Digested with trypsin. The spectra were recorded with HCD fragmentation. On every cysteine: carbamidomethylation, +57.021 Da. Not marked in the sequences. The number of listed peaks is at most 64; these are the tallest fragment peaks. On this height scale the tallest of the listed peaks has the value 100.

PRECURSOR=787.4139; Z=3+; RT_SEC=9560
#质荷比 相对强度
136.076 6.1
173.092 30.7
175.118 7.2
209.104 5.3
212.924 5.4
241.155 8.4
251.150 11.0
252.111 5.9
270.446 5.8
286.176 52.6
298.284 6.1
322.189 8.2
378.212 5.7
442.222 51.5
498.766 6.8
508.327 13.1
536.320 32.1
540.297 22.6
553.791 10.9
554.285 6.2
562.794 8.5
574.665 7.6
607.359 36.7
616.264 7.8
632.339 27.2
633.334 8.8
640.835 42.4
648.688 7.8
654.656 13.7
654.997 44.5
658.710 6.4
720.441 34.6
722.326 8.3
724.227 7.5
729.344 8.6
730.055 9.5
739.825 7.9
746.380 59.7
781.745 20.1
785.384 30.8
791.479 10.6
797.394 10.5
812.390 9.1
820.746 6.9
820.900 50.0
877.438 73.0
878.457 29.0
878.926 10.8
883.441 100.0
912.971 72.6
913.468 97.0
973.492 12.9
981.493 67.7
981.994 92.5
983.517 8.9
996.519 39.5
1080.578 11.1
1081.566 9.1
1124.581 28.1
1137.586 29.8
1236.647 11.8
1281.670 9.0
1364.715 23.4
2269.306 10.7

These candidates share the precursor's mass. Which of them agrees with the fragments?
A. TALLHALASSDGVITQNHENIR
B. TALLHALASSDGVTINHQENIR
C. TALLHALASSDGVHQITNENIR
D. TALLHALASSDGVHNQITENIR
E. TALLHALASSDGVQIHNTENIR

Pick E, TALLHALASSDGVQIHNTENIR. A count of matched b and y ions gives 18 for A, 18 for B, 19 for C, 19 for D and 25 for E.

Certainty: secure
Labelled peaks: 173.092 b2, 175.118 y1, 209.104 int. HA, 251.150 int. LH, 252.111 int. HN, 286.176 b3, 322.189 int. LHA, 442.222 y7++, 498.766 y8++, 508.327 a5, 536.320 b5, 553.791 y9-H2O++, 554.285 y9-NH3++, 562.794 y9++, 607.359 b6, 632.339 y5, 640.835 y11++, 720.441 b7, 729.344 y6-NH3, 730.055 y20+++, 746.380 y6, 781.745 precursor-NH3+++, 785.384 y14++, 791.479 b8, 812.390 y15-NH3++, 820.900 y15++, 877.438 y16++, 883.441 y7, 912.971 y17++, 913.468 y17++ isotope, 981.493 y18++, 981.994 y18++ isotope, 996.519 y8, 1080.578 b11, 1124.581 y9, 1137.586 b12, 1236.647 b13, 1364.715 b14